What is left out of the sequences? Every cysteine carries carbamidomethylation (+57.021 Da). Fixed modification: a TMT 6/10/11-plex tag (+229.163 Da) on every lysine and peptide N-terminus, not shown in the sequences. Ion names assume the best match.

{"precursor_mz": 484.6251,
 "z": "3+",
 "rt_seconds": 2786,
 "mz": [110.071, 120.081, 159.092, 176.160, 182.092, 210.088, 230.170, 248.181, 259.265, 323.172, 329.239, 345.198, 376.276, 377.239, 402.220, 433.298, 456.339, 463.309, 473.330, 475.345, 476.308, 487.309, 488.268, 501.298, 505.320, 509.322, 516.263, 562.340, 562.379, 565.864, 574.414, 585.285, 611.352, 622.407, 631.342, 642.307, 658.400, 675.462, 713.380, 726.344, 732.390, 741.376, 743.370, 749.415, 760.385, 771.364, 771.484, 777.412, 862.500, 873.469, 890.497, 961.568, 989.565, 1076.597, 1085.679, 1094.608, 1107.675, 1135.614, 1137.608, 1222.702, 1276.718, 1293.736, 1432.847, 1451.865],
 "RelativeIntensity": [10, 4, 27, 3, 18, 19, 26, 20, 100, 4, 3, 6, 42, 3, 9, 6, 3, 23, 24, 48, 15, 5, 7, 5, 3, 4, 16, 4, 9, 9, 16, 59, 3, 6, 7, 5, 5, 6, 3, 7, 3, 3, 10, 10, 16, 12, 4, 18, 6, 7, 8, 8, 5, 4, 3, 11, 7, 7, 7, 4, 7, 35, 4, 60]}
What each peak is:
| m/z | ion |
|---|---|
| 376.28 | y(1) |
| 463.31 | y(2) |
| 562.38 | y(3) |
| 675.46 | y(4) |
| 1107.68 | y(7) |
| 345.20 | b(1) |
| 501.30 | b(2) |
| 777.41 | b(4) |
| 890.50 | b(5) |
| 989.57 | b(6) |
| 1076.60 | b(7) |
| 631.34 | b(3)-17 |
| 760.39 | b(4)-17 |
| 873.47 | b(5)-17 |
| 749.42 | a(4) |
| 862.50 | a(5) |
| 961.57 | a(6) |
| 1451.87 | precursor |
| 120.08 | imm. F |
| 230.17 | tag ion |
Possible peptides:
1) DRFELVSK (prob. 99%)
Molecular formula: C60[13C]8H112N14[15N]2O18 | Mass error: -1.0 ppm | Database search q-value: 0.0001 | From protein: UvrABC system protein B (uvrB, P37954) | Taxon: Bacillus subtilis | Residues whose order the peaks leave open: F3-E4

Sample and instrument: The sample was obtained from Bacillus subtilis PY79. Sample details: strain: PY79; material: mature spores; extract: high pH reversed-phase peptide fraction; fraction: 5. Protease: trypsin. The instrument was Orbitrap Fusion.